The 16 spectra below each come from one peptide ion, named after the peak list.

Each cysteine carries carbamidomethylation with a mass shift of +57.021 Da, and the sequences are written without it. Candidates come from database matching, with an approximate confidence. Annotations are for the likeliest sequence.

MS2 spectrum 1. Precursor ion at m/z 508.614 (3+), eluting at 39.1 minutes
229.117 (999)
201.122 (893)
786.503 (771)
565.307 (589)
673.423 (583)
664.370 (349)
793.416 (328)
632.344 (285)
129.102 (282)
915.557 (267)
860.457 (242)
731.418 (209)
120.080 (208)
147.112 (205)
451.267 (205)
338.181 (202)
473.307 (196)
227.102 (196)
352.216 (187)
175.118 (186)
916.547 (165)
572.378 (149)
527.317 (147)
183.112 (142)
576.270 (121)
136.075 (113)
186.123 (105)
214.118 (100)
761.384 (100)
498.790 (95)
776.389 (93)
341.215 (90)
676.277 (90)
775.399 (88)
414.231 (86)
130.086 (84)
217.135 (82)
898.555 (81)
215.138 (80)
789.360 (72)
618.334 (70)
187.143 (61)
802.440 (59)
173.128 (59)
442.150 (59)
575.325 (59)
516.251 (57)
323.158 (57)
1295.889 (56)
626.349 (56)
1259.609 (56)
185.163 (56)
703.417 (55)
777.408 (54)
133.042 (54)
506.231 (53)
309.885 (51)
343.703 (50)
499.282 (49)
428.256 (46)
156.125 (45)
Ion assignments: 175.118 is y1, 338.181 is y2, 451.267 is y3, 565.307 is y4, 664.370 is y5, 793.416 is y6, 575.325 is b5, 632.344 is b6, 731.418 is b7, 860.457 is b8, 775.399 is y6-H2O, 776.389 is y6-NH3, 703.417 is a7, 618.334 is int. PHVQGV, 136.075 is Imm-Y
Likeliest peptide: LPHVQGVEVNLYR (prob. 99%)
Mods: none | Elemental formula: C69H110N20O19

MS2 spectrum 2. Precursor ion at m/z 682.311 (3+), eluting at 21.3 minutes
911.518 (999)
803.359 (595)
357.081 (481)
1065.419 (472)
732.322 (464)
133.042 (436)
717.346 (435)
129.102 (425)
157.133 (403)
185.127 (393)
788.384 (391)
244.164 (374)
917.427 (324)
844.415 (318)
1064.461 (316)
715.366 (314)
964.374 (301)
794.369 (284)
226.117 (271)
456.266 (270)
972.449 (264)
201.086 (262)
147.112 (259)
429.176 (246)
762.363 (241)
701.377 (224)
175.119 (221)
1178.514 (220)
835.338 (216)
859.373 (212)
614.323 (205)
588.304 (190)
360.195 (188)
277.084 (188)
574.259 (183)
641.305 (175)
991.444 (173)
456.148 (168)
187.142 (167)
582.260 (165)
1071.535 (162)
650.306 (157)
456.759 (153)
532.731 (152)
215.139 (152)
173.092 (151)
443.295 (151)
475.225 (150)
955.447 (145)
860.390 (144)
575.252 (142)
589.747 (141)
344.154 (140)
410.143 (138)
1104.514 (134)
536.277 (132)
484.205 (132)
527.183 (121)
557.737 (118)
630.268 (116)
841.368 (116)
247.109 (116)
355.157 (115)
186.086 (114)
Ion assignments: 147.112 is y1, 244.164 is y2, 614.323 is y5, 715.366 is y6, 844.415 is y7, 991.444 is y8, 1104.514 is y9, 794.369 is y13^2, 344.154 is b4, 129.102 is y1-H2O, 762.363 is y13-CH4SO^2
Likeliest peptide: GTNANPQEELM(ox)ETNQQPK (prob. 90%)
Mods: oxidation on M11 | Elemental formula: C82H133N25O34S

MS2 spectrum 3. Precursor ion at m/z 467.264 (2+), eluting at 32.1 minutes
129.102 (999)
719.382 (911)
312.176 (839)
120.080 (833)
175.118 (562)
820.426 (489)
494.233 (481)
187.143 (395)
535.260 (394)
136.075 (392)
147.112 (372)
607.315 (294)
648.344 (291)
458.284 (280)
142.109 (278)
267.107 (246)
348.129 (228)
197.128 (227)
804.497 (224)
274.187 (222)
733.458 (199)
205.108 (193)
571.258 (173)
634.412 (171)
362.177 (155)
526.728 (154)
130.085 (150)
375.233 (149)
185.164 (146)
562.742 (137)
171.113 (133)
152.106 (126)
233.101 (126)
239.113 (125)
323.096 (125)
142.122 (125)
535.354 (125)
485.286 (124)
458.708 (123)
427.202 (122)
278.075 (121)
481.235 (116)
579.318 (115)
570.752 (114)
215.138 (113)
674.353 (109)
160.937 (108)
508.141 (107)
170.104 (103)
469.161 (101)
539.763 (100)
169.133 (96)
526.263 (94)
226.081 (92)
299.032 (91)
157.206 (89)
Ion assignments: 175.118 is y1, 375.233 is y3, 535.260 is y4, 648.344 is y5, 719.382 is y6, 820.426 is y7, 215.138 is b2, 197.128 is b2-H2O, 187.143 is a2
Likeliest peptide: LTALCSLR (prob. 99%)
Mods: only the fixed ones | Elemental formula: C39H72N12O12S

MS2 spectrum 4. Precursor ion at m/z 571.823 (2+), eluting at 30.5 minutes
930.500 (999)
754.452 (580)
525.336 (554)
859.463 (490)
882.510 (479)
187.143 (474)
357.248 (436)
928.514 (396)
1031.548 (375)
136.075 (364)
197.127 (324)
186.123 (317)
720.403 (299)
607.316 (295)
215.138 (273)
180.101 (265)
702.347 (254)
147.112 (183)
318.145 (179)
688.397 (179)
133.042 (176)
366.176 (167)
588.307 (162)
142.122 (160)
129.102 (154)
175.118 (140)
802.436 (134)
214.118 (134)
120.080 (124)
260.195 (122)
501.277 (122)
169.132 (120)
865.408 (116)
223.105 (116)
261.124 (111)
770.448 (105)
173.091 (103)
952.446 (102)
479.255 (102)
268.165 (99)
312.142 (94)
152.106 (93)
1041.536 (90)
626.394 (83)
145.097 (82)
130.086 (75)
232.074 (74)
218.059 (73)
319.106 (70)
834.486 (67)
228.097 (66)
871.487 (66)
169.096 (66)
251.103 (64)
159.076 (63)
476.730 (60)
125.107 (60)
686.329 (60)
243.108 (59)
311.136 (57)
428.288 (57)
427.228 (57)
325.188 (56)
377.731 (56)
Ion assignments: 175.118 is y1, 754.452 is y6, 377.731 is y6^2, 882.510 is y8, 261.124 is b2, 318.145 is b3, 197.127 is b2-CH4SO, 325.188 is b4-CH4SO
Likeliest peptide: LM(ox)GAPLQIQR (prob. 90%)
Mods: oxidation on M2 | Elemental formula: C49H87N15O14S

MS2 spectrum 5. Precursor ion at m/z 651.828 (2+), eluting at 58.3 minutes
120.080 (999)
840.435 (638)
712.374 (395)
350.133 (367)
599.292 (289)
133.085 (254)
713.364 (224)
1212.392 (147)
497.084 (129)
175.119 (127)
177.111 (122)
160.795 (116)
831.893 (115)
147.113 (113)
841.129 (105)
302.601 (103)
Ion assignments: 175.119 is y1, 599.292 is y4, 712.374 is y5, 840.435 is y6, 350.133 is b3, 120.080 is Imm-F
Likeliest peptide: SDFLQLFYNR (prob. 99%)
Mods: none | Elemental formula: C61H87N15O17

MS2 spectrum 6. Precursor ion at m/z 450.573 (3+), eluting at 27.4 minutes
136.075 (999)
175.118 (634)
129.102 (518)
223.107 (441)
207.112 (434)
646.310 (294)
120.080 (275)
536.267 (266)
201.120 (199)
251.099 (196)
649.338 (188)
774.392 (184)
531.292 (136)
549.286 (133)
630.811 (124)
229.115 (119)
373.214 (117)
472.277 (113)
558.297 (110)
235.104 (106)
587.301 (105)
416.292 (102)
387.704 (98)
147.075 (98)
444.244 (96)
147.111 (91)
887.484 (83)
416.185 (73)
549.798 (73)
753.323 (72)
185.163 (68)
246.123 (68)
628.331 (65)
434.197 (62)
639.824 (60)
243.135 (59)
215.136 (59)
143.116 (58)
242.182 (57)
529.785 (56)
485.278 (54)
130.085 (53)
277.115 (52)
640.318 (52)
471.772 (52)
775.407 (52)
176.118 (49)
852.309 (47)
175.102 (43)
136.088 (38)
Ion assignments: 175.118 is y1, 531.292 is y4, 646.310 is y5, 774.392 is y6, 387.704 is y6^2, 887.484 is y7, 444.244 is y7^2, 558.297 is y9^2, 639.824 is y10^2, 235.104 is b2, 136.088 is y2-NH3^2, 549.286 is y9-H2O^2, 207.112 is a2, 201.120 is int. EV-CO, 229.115 is int. EV, 242.182 is int. LK, 136.075 is Imm-Y
Likeliest peptide: AYEVLKDENLR (prob. 99%)
Mods: none | Elemental formula: C59H96N16O20

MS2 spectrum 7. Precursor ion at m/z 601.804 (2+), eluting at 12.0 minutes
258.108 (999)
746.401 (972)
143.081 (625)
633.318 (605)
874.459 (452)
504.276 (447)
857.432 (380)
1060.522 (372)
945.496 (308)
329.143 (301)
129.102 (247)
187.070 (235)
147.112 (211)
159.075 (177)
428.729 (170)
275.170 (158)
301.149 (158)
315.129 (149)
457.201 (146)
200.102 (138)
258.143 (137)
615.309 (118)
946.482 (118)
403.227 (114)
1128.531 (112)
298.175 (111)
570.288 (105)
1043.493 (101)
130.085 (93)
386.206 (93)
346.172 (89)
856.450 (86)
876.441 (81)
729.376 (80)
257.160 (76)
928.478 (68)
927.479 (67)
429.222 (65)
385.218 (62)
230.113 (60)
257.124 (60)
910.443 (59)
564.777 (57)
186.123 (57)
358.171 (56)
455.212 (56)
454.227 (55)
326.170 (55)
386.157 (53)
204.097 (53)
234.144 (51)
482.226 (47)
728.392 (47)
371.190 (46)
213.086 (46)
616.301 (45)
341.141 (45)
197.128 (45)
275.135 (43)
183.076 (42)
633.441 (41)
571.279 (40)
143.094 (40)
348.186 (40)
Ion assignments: 147.112 is y1, 275.170 is y2, 403.227 is y3, 504.276 is y4, 633.318 is y5, 746.401 is y6, 874.459 is y7, 945.496 is y8, 1060.522 is y9, 143.081 is b2, 258.108 is b3, 329.143 is b4, 457.201 is b5, 570.288 is b6, 129.102 is y1-H2O, 130.085 is y1-NH3, 257.160 is y2-H2O, 258.143 is y2-NH3, 385.218 is y3-H2O, 615.309 is y5-H2O, 728.392 is y6-H2O, 729.376 is y6-NH3, 856.450 is y7-H2O, 857.432 is y7-NH3, 428.729 is y7-H2O^2, 429.222 is y7-NH3^2, 927.479 is y8-H2O, 1043.493 is y9-NH3, 230.113 is a3, 301.149 is a4, 159.075 is int. AD-CO, 187.070 is int. AD, 200.102 is int. AQ, 257.124 is int. QQ, 315.129 is int. DAQ, 358.171 is int. TQQ, 371.190 is int. QLE, 928.478 is y8-H2O+i
Likeliest peptide: AADAQLETQQK (prob. 99%)
Mods: none | Elemental formula: C49H83N15O20

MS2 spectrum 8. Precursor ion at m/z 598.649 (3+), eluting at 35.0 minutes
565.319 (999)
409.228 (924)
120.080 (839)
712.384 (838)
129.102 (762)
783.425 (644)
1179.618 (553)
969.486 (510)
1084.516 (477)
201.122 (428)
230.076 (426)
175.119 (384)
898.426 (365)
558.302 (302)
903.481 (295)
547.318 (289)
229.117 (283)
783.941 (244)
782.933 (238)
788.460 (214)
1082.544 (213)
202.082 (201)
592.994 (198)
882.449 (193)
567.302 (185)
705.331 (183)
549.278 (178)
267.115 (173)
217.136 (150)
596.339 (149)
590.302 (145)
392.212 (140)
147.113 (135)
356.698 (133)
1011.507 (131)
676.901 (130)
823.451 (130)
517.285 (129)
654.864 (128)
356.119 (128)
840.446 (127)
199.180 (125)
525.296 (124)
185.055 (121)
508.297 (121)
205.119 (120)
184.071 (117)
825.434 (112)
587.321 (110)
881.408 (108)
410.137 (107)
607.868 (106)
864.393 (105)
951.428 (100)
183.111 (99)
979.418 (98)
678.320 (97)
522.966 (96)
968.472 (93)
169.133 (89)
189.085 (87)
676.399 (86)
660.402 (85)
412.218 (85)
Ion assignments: 175.119 is y1, 409.228 is y3, 205.119 is y3^2, 508.297 is y4, 565.319 is y5, 712.384 is y6, 356.698 is y6^2, 783.425 is y7, 392.212 is y7^2, 1179.618 is y11, 782.933 is y15^2, 840.446 is y16^2, 230.076 is b2, 898.426 is b9, 1011.507 is b10, 1082.544 is b11, 356.119 is b4-H2O, 881.408 is b9-NH3, 202.082 is a2, 183.111 is int. SI-H2O, 201.122 is int. SI, 412.218 is int. KPGE, 120.080 is Imm-F
Likeliest peptide: NDGSIKPGEIAFGVPHR (prob. 99%)
Mods: none | Elemental formula: C79H124N24O24

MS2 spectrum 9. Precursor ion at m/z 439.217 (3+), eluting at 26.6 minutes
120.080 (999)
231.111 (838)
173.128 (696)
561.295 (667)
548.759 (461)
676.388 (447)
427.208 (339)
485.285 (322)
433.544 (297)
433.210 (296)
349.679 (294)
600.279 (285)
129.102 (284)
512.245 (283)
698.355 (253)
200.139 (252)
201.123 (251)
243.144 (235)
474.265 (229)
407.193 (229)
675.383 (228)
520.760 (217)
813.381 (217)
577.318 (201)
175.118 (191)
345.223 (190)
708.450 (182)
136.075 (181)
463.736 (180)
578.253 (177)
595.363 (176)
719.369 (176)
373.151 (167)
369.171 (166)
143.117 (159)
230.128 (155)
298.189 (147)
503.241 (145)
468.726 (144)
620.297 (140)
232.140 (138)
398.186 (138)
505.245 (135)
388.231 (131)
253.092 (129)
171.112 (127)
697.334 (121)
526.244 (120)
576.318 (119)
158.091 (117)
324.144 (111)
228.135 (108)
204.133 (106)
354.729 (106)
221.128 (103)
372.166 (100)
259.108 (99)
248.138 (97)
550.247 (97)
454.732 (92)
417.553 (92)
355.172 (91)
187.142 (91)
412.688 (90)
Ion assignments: 175.118 is y1, 232.140 is y2, 345.223 is y3, 474.265 is y4, 561.295 is y5, 698.355 is y6, 349.679 is y6^2, 813.381 is y7, 407.193 is y7^2, 463.736 is y8^2, 520.760 is y9^2, 158.091 is y1-NH3, 398.186 is y7-H2O^2, 454.732 is y8-H2O^2, 512.245 is y9-NH3^2, 259.108 is b2-NH3, 372.166 is b3-H2O, 373.151 is b3-NH3, 600.279 is b5-H2O, 369.171 is b6-H2O^2, 412.688 is b7-H2O^2, 248.138 is a2, 433.210 is p-H2O^3, 433.544 is p-NH3^3, 143.117 is int. IG-CO, 171.112 is int. IG, 200.139 is int. NI-CO, 228.135 is int. NI, 253.092 is int. DH, 120.080 is Imm-F
Likeliest peptide: QFNIDHSEIGR (prob. 99%)
Mods: none | Elemental formula: C56H86N18O19

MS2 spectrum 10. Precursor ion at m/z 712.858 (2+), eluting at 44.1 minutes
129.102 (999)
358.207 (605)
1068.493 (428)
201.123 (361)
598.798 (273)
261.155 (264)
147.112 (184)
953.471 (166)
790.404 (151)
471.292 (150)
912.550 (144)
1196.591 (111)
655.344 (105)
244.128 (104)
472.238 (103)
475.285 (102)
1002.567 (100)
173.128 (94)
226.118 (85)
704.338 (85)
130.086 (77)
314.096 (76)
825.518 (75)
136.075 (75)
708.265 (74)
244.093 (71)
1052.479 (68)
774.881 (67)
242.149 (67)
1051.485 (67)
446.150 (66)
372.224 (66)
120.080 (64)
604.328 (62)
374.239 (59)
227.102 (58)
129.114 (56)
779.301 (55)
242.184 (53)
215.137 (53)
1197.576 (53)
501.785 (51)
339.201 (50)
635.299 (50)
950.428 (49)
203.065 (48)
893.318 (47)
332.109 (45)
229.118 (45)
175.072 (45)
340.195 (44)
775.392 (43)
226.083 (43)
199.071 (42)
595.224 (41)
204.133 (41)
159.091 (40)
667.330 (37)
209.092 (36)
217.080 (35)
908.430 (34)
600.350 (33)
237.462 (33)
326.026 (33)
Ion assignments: 147.112 is y1, 261.155 is y2, 374.239 is y3, 475.285 is y4, 604.328 is y5, 790.404 is y6, 953.471 is y7, 1068.493 is y8, 1196.591 is y9, 598.798 is y9^2, 655.344 is y10^2, 229.118 is b2, 472.238 is b4, 635.299 is b5, 950.428 is b7, 129.102 is y1-H2O, 130.086 is y1-NH3, 244.128 is y2-NH3, 339.201 is b3-H2O, 201.123 is a2, 704.338 is p-NH3^2, 215.137 is int. TL, 242.184 is int. LK, 136.075 is Imm-Y, 159.091 is Imm-W
Likeliest peptide: DLKDYWETLNK (prob. 99%)
Mods: none | Elemental formula: C65H97N15O21

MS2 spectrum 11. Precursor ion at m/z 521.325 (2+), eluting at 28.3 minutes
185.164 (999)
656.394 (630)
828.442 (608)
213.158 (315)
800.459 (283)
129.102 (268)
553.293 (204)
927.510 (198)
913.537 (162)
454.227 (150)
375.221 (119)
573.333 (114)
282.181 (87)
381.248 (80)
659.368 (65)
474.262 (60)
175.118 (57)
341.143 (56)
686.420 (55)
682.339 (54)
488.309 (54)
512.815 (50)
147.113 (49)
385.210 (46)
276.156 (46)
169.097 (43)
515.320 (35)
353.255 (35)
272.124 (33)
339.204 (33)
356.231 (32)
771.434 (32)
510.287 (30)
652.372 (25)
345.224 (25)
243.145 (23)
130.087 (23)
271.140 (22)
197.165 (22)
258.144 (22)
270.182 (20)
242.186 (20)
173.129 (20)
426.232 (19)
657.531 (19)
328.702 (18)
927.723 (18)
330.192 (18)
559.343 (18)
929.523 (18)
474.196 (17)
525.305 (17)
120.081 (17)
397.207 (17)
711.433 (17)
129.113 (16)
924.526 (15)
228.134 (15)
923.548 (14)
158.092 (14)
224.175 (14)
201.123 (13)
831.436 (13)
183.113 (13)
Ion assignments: 175.118 is y1, 345.224 is y3, 474.262 is y4, 573.333 is y5, 686.420 is y6, 800.459 is y7, 913.537 is y8, 242.186 is b2, 356.231 is b3, 158.092 is y1-NH3, 224.175 is b2-H2O, 339.204 is b3-NH3, 512.815 is p-NH3^2, 129.113 is Imm-R
Likeliest peptide: KLNLVEAVR (prob. 99%)
Mods: none | Elemental formula: C46H84N14O13

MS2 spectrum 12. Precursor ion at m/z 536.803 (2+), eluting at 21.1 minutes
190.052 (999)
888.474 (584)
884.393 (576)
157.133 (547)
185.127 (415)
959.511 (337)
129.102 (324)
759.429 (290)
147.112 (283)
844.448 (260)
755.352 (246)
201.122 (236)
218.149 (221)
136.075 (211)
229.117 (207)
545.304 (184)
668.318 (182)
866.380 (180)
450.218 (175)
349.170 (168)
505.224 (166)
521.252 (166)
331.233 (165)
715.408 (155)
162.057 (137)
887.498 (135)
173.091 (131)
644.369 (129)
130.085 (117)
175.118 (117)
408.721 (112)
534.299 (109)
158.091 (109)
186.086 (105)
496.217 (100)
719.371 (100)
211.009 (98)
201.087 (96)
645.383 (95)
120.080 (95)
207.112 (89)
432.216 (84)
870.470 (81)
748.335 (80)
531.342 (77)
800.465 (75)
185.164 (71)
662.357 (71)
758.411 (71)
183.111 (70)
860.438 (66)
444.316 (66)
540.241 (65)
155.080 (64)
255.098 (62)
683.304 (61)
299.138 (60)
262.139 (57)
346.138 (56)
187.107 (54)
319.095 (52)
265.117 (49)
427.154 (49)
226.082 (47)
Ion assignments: 147.112 is y1, 218.149 is y2, 331.233 is y3, 444.316 is y4, 531.342 is y5, 759.429 is y7, 888.474 is y8, 959.511 is y9, 185.127 is b2, 129.102 is y1-H2O, 130.085 is y1-NH3, 201.122 is y2-NH3, 870.470 is y8-H2O, 157.133 is a2
Likeliest peptide: LAENNSIIAK (prob. 99%)
Mods: none | Elemental formula: C46H81N13O16

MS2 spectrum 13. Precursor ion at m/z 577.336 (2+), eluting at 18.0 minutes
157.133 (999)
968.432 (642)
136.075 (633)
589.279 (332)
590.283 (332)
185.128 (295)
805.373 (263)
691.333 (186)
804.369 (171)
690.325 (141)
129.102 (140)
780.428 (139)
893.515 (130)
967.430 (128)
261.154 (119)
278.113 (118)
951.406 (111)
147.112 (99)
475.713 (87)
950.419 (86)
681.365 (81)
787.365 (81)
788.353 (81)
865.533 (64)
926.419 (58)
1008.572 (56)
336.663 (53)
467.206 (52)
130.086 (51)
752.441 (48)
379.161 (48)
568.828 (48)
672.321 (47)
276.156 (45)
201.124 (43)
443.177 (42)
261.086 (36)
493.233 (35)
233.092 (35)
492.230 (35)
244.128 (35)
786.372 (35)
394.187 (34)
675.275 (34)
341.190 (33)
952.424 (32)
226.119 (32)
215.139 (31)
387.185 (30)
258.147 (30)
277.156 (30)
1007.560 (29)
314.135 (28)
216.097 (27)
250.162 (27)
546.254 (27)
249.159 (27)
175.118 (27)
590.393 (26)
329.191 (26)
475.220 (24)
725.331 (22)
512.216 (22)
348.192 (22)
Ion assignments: 147.112 is y1, 261.154 is y2, 681.365 is b6, 780.428 is b7, 893.515 is b8, 1007.560 is b9, 129.102 is y1-H2O, 130.086 is y1-NH3, 244.128 is y2-NH3, 752.441 is a7, 568.828 is p-NH3^2
Likeliest peptide: RPIEANVINK (prob. 90%)
Mods: none | Elemental formula: C50H88N16O15

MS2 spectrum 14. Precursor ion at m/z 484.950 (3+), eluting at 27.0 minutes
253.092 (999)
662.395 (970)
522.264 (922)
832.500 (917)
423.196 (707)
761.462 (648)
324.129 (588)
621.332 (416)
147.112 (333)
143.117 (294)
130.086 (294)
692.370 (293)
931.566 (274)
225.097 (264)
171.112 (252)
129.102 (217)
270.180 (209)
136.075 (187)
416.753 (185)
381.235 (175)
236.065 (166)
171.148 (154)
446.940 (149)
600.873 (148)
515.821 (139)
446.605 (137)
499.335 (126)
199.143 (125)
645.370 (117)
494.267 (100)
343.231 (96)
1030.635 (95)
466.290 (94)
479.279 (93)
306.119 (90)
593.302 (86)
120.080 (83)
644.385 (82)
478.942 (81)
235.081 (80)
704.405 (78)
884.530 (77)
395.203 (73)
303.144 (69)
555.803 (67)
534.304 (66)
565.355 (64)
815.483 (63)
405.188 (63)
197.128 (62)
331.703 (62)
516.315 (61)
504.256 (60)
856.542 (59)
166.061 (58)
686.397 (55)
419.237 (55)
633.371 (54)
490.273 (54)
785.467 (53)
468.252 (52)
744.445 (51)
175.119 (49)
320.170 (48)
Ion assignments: 147.112 is y1, 343.231 is y3, 499.335 is y4, 662.395 is y5, 331.703 is y5^2, 761.462 is y6, 381.235 is y6^2, 832.500 is y7, 416.753 is y7^2, 931.566 is y8, 466.290 is y8^2, 1030.635 is y9, 515.821 is y9^2, 565.355 is y10^2, 600.873 is y11^2, 446.605 is y12^3, 253.092 is b2, 324.129 is b3, 423.196 is b4, 522.264 is b5, 621.332 is b6, 692.370 is b7, 555.803 is b10^2, 129.102 is y1-H2O, 130.086 is y1-NH3, 645.370 is y5-NH3, 235.081 is b2-H2O, 306.119 is b3-H2O, 405.188 is b4-H2O, 504.256 is b5-H2O, 225.097 is a2, 395.203 is a4, 494.267 is a5, 478.942 is p-H2O^3, 143.117 is int. AV-CO, 171.112 is int. AV, 171.148 is int. VV-CO, 197.128 is int. PV, 199.143 is int. VV, 270.180 is int. AVV, 320.170 is int. YR, 419.237 is int. VYR, 490.273 is int. AVYR, 136.075 is Imm-Y, 446.940 is y12^3+i, 479.279 is p-H2O^3+i
Likeliest peptide: DHAVVVAVYRPVK (prob. 99%)
Mods: none | Elemental formula: C67H109N19O17

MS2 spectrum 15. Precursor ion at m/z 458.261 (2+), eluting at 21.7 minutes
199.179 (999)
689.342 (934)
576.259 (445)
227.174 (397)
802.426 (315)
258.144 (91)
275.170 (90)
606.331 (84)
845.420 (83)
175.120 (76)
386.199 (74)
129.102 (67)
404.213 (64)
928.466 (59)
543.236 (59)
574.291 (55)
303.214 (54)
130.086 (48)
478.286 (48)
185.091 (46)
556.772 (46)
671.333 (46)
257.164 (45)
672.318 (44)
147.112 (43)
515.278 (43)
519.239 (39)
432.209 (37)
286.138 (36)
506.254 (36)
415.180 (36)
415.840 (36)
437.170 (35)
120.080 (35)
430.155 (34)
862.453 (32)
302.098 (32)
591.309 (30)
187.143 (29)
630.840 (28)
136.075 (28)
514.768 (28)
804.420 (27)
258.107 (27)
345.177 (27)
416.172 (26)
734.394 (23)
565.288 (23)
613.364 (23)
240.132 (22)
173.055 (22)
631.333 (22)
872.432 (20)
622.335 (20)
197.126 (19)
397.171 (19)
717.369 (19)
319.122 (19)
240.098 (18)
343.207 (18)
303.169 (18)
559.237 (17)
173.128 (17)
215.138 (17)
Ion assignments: 147.112 is y1, 275.170 is y2, 404.213 is y3, 519.239 is y4, 576.259 is y5, 689.342 is y6, 345.177 is y6^2, 802.426 is y7, 227.174 is b2, 129.102 is y1-H2O, 130.086 is y1-NH3, 258.144 is y2-NH3, 386.199 is y3-H2O, 559.237 is y5-NH3, 671.333 is y6-H2O, 672.318 is y6-NH3, 199.179 is a2, 173.055 is int. GD, 240.098 is int. EQ-H2O, 258.107 is int. EQ, 286.138 is int. IGD, 302.098 is int. GDE, 415.180 is int. IGDE, 430.155 is int. GDEQ
Likeliest peptide: ILIGDEQK (prob. 99%)
Mods: none | Elemental formula: C40H70N10O14

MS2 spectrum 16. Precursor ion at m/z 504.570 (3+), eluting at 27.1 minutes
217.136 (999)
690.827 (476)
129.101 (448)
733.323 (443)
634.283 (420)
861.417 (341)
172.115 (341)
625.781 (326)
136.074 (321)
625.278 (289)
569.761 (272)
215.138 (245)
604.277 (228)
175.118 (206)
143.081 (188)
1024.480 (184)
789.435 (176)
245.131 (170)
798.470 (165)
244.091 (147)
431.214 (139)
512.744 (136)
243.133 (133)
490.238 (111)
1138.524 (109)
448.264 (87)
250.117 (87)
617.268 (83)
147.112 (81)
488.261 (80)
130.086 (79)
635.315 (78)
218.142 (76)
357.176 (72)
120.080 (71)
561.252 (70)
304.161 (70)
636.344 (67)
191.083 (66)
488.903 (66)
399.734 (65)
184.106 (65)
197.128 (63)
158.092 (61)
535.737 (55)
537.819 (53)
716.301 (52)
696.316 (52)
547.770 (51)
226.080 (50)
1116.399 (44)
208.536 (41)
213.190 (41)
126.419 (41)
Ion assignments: 175.118 is y1, 304.161 is y2, 490.238 is y3, 604.277 is y4, 733.323 is y5, 861.417 is y6, 431.214 is y6^2, 1024.480 is y7, 512.744 is y7^2, 1138.524 is y8, 569.761 is y8^2, 634.283 is y9^2, 690.827 is y10^2, 245.131 is b2, 158.092 is y1-NH3, 716.301 is y5-NH3, 561.252 is y8-NH3^2, 625.278 is y9-H2O^2, 217.136 is a2, 215.138 is int. LE-CO, 226.080 is int. EN-H2O, 243.133 is int. LE, 244.091 is int. EN, 357.176 is int. LEN, 136.074 is Imm-Y, 625.781 is y9-H2O^2+i
Likeliest peptide: MLENYKENWER (prob. 99%)
Mods: none | Elemental formula: C66H98N18O21S

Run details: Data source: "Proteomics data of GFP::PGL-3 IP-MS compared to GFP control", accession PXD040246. Organism(s): Caenorhabditis elegans. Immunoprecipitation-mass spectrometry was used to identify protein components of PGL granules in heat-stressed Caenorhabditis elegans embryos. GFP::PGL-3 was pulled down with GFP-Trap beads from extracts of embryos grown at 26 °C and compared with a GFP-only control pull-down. Sample conditions: material: embryos; treatment: heat stress (26 °C); extract: GFP-Trap immunoprecipitation. Cleavage enzyme: trypsin. Acquired on Orbitrap Exploris 480 with HCD.